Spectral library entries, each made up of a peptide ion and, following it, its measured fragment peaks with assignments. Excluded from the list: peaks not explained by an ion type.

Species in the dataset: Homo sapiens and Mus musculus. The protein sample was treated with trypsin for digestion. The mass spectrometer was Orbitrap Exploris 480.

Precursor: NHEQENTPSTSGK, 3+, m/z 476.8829
127.050, 9 (internal-SG-H2O)
129.102, 47 (y1-H2O+)
145.061, 11 (internal-SG)
147.113, 27 (y1+)
185.092, 11 (internal-PS)
186.124, 11 (y2-H2O+)
204.134, 24 (y2+)
235.083, 26 (b2-NH3+)
252.109, 57 (b2+)
288.653, 41 (y6++)
291.166, 36 (y3+)
364.125, 13 (b3-NH3+)
381.152, 40 (b3+)
392.214, 28 (y4+)
461.235, 13 (y5-H2O+)
479.246, 30 (y5+)
509.211, 36 (b4+)
576.298, 100 (y6+)
638.251, 43 (b5+)
752.297, 19 (b6+)
835.332, 10 (b7-H2O+)
Est. probability: 99%